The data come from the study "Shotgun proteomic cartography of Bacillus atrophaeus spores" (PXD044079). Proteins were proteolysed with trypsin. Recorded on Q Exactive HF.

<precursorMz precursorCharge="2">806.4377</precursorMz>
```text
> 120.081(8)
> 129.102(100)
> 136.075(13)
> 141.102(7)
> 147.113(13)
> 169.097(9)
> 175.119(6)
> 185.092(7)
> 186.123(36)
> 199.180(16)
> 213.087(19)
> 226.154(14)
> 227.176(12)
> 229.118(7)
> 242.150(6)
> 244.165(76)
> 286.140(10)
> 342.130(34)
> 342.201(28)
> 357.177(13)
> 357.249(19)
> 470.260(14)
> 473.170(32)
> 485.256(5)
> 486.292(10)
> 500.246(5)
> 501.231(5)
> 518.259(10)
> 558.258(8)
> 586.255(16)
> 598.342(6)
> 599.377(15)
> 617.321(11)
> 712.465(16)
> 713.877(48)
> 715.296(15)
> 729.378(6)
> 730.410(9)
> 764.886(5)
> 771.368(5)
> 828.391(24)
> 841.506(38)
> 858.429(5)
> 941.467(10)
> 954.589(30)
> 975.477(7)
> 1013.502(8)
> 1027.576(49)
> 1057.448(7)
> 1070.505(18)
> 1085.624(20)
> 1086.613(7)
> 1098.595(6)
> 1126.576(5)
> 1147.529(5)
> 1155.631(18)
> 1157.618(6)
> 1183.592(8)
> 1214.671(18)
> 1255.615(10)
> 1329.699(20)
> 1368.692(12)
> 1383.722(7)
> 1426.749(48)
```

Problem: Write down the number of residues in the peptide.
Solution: The peptide is 14 residues long.

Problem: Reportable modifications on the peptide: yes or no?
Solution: None.

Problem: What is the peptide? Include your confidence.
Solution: GKPDEMIELLELPK
Est. probability: 0.99

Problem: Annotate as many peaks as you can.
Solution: 147.11 [y1] | 244.17 [y2] | 357.25 [y3] | 486.29 [y4] | 599.38 [y5] | 712.47 [y6] | 841.51 [y7] | 954.59 [y8] | 1085.62 [y9] | 1214.67 [y10] | 1329.70 [y11] | 1426.75 [y12] | 713.88 [y12++] | 186.12 [b2] | 771.37 [b7] | 1013.50 [b9] | 1126.58 [b10] | 1255.62 [b11] | 1368.69 [b12] | 129.10 [y1-H2O] | 226.15 [y2-H2O] | 169.10 [b2-NH3] | 185.09 [PD-CO internal] | 213.09 [PD internal] | 342.13 [PDE internal] | 473.17 [PDEM internal] | 586.26 [PDEMI internal] | 715.30 [PDEMIE internal]
Likely co-fragmented peptide: LLDLGAPSIIVQNEK/2 at m/z 805.46, with 227.18 [b2] | 342.20 [b3] | 518.26 [y4] | 617.32 [y5] | 730.41 [y6] | 1027.58 [y9] | 1155.63 [y11]